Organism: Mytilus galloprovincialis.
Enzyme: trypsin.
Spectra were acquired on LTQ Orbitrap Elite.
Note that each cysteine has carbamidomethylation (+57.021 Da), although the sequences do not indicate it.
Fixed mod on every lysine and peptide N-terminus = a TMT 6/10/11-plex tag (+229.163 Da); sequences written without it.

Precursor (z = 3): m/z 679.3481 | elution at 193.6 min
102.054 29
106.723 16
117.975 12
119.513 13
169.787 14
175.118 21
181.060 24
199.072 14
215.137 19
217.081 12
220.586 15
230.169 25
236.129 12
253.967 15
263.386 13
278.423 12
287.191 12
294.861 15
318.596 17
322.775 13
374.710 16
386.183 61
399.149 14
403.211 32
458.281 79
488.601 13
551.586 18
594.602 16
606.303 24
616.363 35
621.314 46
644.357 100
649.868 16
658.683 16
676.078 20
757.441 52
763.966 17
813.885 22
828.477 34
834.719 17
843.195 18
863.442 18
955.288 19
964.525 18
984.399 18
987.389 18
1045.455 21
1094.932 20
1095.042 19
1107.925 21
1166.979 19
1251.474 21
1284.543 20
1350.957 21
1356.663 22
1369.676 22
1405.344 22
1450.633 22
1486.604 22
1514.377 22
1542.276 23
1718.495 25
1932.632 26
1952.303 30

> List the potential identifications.
LDWIAESELEFAPMR
Probability: 0.99

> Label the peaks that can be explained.
102.054 imm E; 175.118 y1; 230.169 intact tag; 386.183 y3-NH3; 403.211 y3; 458.281 b2; 616.363 a3; 621.314 y5; 644.357 b3; 757.441 b4; 828.477 b5; 863.442 y7

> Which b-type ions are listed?
b2, b3, b4 and b5.

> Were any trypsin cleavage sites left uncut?
Zero missed sites.